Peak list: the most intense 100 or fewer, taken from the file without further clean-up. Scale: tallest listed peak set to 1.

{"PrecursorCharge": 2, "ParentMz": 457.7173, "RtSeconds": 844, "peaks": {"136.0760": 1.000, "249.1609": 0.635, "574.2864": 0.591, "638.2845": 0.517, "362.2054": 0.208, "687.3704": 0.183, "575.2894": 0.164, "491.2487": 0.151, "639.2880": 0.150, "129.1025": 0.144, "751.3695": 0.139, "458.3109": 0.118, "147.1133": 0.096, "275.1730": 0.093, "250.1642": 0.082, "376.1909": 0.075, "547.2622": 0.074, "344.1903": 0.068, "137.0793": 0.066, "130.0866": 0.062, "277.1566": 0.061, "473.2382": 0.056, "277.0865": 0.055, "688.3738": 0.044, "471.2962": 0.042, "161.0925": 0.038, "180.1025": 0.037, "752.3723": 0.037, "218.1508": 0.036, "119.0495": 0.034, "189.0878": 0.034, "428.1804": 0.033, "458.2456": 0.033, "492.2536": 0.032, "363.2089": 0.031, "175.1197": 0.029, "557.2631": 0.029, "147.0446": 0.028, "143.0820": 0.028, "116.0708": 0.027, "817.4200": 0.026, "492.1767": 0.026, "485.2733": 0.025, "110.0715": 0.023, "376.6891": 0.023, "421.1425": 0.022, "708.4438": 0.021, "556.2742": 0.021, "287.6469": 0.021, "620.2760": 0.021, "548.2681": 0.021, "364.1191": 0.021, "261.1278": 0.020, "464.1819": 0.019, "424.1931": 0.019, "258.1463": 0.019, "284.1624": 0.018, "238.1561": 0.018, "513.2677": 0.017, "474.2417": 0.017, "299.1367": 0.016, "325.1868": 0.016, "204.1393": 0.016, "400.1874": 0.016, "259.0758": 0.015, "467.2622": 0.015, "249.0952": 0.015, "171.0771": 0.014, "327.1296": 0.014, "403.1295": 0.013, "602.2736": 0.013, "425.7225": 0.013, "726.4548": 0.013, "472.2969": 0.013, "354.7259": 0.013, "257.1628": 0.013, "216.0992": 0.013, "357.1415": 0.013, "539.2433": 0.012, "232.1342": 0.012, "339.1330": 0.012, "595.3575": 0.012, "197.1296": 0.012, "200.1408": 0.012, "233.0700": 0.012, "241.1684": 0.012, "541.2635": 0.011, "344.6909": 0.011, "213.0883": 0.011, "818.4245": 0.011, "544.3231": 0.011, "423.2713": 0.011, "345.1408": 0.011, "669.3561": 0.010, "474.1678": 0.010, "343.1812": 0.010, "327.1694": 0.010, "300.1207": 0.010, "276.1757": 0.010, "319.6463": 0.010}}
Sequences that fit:
1. YIM(+15.99)ESGAK (confidence 0.99)
Formula: C39H63N9O14S
Monoisotopic mass: 913.4215 Da
Intensity explained: 81%
Backbone bonds with an ion: 7 of 7
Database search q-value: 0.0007
Precursor neutral mass: 913.420 Da
Order taken from the database: none
Fragment ions: 147.1133 [y1] | 218.1508 [y2] | 275.1730 [y3] | 362.2054 [y4] | 491.2487 [y5] | 638.2845 [y6] | 319.6463 [y6^2+] | 751.3695 [y7] | 376.1909 [y7^2+] | 277.1566 [b2] | 424.1931 [b3] | 129.1025 [y1-H2O] | 130.0866 [y1-NH3] | 200.1408 [y2-H2O] | 257.1628 [y3-H2O] | 258.1463 [y3-NH3] | 473.2382 [y5-H2O] | 574.2864 [y6-CH4SO] | 620.2760 [y6-H2O] | 287.6469 [y6-CH4SO^2+] | 687.3704 [y7-CH4SO] | 344.1903 [y7-CH4SO^2+] | 249.1609 [a2] | 425.7225 [precursor-CH4SO^2+] | 216.0992 [internal-SGA] | 259.0758 [internal-M(+15.99)E-H2O] | 261.1278 [internal-IM(+15.99)] | 277.0865 [internal-M(+15.99)E] | 345.1408 [internal-ESGA] | 364.1191 [internal-M(+15.99)ES] | 421.1425 [internal-M(+15.99)ESG] | 136.0760 [Imm-Y] | 137.0793 [Imm-Y isotope] | 250.1642 [a2 isotope] | 276.1757 [y3 isotope] | 344.6909 [y7-CH4SO^2+ isotope] | 363.2089 [y4 isotope] | 376.6891 [y7^2+ isotope] | 474.2417 [y5-H2O isotope] | 492.2536 [y5 isotope] | 575.2894 [y6-CH4SO isotope] | 639.2880 [y6 isotope] | 688.3738 [y7-CH4SO isotope] | 752.3723 [y7 isotope]

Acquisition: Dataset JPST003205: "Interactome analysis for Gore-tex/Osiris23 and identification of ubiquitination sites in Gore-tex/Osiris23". Sample source (organism): Drosophila melanogaster. Sample details: strain: Schneider 2 (S2) cells; material: cultured cells; medium: Sf-900II serum-free medium. Cleaved with trypsin.